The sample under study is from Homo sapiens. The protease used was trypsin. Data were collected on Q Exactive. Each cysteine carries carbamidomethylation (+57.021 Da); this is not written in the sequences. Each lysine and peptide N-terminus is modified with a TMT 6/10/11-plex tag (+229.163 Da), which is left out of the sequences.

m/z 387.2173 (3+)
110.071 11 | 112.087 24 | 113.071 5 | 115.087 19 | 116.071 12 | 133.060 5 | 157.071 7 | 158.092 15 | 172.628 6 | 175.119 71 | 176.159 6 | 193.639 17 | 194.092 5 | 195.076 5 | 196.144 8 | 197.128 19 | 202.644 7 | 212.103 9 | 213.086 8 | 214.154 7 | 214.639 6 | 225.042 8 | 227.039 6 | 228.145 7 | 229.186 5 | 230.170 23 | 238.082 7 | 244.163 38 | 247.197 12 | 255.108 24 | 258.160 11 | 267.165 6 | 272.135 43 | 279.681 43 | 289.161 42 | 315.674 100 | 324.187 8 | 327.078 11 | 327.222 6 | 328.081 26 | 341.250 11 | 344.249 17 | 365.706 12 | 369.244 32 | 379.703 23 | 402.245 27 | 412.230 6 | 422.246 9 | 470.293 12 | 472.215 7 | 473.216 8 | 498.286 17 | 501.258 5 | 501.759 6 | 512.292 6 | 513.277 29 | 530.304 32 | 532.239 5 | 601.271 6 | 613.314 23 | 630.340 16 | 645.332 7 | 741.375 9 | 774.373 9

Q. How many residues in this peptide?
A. The peptide is 7 residues long.

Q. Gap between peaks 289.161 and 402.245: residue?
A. A residue mass of 113.084, that of leucine or isoleucine (L/I), matches the observed gap of 113.084.

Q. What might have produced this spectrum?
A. REDQINR
Match confidence: secure, 99%
Could also be: -

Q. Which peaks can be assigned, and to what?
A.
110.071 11 [?] | 112.087 24 [Imm-R-NH3] | 113.071 5 [?] | 115.087 19 [?] | 116.071 12 [?] | 133.060 5 [?] | 157.071 7 [?] | 158.092 15 [y1-NH3] | 172.628 6 [?] | 175.119 71 [y1] | 176.159 6 [?] | 193.639 17 [b1²⁺] | 194.092 5 [?] | 195.076 5 [?] | 196.144 8 [?] | 197.128 19 [?] | 202.644 7 [?] | 212.103 9 [?] | 213.086 8 [?] | 214.154 7 [?] | 214.639 6 [?] | 225.042 8 [?] | 227.039 6 [?] | 228.145 7 [?] | 229.186 5 [?] | 230.170 23 [tag ion] | 238.082 7 [?] | 244.163 38 [?] | 247.197 12 [?] | 255.108 24 [?] | 258.160 11 [b2²⁺] | 267.165 6 [?] | 272.135 43 [y2-NH3] | 279.681 43 [?] | 289.161 42 [y2] | 315.674 100 [b3²⁺] | 324.187 8 [?] | 327.078 11 [?] | 327.222 6 [?] | 328.081 26 [?] | 341.250 11 [?] | 344.249 17 [?] | 365.706 12 [?] | 369.244 32 [?] | 379.703 23 [b4²⁺] | 402.245 27 [y3] | 412.230 6 [?] | 422.246 9 [?] | 470.293 12 [?] | 472.215 7 [?] | 473.216 8 [?] | 498.286 17 [b2-NH3] | 501.258 5 [?] | 501.759 6 [?] | 512.292 6 [y4-H2O] | 513.277 29 [y4-NH3] | 530.304 32 [y4] | 532.239 5 [?] | 601.271 6 [?] | 613.314 23 [b3-NH3] | 630.340 16 [b3] | 645.332 7 [y5] | 741.375 9 [b4-NH3] | 774.373 9 [y6]

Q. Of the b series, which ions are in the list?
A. b1, b2, b3 and b4.

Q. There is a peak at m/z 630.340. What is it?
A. m/z 630.340, ion b3, the first 3 residues (RED), charge 1+.

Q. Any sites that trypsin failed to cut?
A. Missed sites: 1, after R1.

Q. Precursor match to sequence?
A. That is an error of -0.6 ppm, since the calculated m/z is 387.2176.